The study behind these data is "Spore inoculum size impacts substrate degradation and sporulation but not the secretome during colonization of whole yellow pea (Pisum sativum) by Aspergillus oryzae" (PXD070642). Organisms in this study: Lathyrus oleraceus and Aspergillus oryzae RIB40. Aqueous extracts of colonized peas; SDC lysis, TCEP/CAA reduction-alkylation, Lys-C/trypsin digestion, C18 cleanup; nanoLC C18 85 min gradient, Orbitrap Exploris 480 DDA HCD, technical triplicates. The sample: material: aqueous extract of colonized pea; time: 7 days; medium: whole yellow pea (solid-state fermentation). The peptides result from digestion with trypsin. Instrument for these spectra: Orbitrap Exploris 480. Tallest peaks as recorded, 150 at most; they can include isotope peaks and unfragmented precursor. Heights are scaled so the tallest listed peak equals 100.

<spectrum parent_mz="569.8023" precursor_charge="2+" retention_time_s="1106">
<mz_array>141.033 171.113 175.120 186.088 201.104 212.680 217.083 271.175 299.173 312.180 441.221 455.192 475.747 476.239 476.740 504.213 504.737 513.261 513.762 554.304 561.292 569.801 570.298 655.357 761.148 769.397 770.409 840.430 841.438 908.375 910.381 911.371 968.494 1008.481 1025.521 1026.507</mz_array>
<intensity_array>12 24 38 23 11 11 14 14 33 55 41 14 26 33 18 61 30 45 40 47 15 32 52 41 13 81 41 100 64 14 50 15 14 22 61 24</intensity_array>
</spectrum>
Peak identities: [(175.120, "y1 +R"), (312.180, "y2 +H"), (441.221, "y3 +E"), (554.304, "y4 +L"), (655.357, "y5 +T"), (769.397, "y6 +N"), (840.430, "y7 +A"), (968.494, "y8 +Q"), (1025.521, "y9 +G"), (513.261, "y9^2"), (171.113, "b2 +IG"), (299.173, "b3 +Q"), (475.747, "y8-18^2"), (476.239, "y8-17^2"), (1008.481, "y9-17"), (271.175, "a3"), (561.292, "parent-17^2"), (569.801, "parent^2"), (186.088, "int(GQ)"), (476.740, "y8-17^2 13C"), (513.762, "y9^2 13C"), (841.438, "y7 13C")]
Peptide candidates:
1) IGQANTLEHR, 99%
Modified residues: none | Elemental formula: C47H79N17O16 | Intensity explained: 71% | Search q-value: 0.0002 | Protein: inorganic diphosphatase (AO090005001436, Q2UQ07) | Neutral mass: 1137.590 Da | Order taken from the database: none